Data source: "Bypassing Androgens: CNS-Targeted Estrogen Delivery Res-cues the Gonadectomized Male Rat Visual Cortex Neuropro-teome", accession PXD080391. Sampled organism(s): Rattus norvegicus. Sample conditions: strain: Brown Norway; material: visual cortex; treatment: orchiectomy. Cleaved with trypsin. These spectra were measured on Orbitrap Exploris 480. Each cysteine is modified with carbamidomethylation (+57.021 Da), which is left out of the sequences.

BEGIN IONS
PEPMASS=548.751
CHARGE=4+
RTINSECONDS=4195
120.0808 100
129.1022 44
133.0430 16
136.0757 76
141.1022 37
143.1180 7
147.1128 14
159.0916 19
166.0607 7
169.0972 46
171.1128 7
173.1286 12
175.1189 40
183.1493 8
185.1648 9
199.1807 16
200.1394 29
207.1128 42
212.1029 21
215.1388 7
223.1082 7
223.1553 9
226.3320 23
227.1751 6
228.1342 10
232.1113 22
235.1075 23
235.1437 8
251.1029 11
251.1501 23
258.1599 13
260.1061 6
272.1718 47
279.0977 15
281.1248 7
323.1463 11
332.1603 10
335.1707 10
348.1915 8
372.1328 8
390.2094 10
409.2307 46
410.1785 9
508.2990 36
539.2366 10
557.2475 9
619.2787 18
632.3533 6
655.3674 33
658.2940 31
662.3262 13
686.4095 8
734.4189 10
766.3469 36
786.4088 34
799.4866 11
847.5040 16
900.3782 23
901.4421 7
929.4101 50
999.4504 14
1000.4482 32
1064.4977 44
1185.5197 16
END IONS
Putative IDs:
#1 ANHSFTPNCVYDMFVHPR [high, 99%]
PTMs: only the fixed ones
Molecular formula: C97H138N28O27S2
Explained intensity: 51%
Bonds covered: 12 of 17
Protein's organism: Rattus norvegicus
Neutral mass: 2190.975 Da
Stretches of unproven order: A1-H3, P7-V10
Annotated peaks:
120.0808: F immonium
133.0430: C(cam) immonium
136.0757: Y immonium
175.1189: y1
207.1128: SF-28 internal
212.1029: PN internal
232.1113: CV-28 internal
235.1075: SF internal
251.1029: YD-28 internal
260.1061: CV internal
272.1718: y2
279.0977: YD internal
323.1463: b3
372.1328: PNC internal
409.2307: y3
410.1785: b4
508.2990: y4
539.2366: b5-18
557.2475: b5
655.3674: y5
658.2940: b6
786.4088: y6
901.4421: y7
1064.4977: y8